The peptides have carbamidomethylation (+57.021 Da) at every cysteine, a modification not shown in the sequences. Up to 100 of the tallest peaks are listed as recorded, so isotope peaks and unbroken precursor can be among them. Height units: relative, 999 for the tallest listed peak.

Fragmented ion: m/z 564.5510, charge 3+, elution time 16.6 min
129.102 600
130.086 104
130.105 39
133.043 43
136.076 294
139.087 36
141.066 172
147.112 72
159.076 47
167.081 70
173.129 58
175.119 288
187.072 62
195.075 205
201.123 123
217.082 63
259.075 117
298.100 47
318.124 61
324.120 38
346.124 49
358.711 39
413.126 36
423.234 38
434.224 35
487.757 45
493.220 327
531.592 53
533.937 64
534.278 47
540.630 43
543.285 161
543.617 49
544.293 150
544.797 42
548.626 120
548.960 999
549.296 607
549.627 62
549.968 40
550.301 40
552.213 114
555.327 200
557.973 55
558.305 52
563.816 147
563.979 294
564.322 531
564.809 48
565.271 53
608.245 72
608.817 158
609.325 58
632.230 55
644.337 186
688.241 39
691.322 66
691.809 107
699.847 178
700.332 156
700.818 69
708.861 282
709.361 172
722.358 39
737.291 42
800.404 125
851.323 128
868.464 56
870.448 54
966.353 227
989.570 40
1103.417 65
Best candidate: ADIECHDNEDGTCR (prob. 99%)
Elemental formula: C63H98N22O29S2
Calculated mass: 1690.6311 Da
Share of listed intensity explained: 17%
Backbone bonds with an ion: 9 of 13
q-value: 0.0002
Source protein: Uncharacterized protein (DPMN_118122, A0A9D4JN80)
Taxon: Dreissena polymorpha
Measured neutral mass: 1690.631 Da
Order taken from the database: A1-D2, I3-E4, G11-C13
Peaks accounted for:
* 493.220 = y4
* 175.119 = y1
* 966.353 = y8
* 851.323 = y7
* 552.213 = y9(2+)
* 608.245 = y5
* 1103.417 = y9
* 187.072 = b2
* 318.124 = y2-17
* 632.230 = y10(2+)
* 159.076 = a2
* 133.043 = immonium C(cam)
* 737.291 = y6
* 688.241 = y11-17(2+)
* 413.126 = internal CHD

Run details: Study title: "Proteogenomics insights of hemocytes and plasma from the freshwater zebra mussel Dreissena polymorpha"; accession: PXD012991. The biological source of the sample is Dreissena polymorpha. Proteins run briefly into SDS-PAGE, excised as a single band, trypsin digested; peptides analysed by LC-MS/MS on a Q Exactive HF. Proteins were proteolysed with trypsin.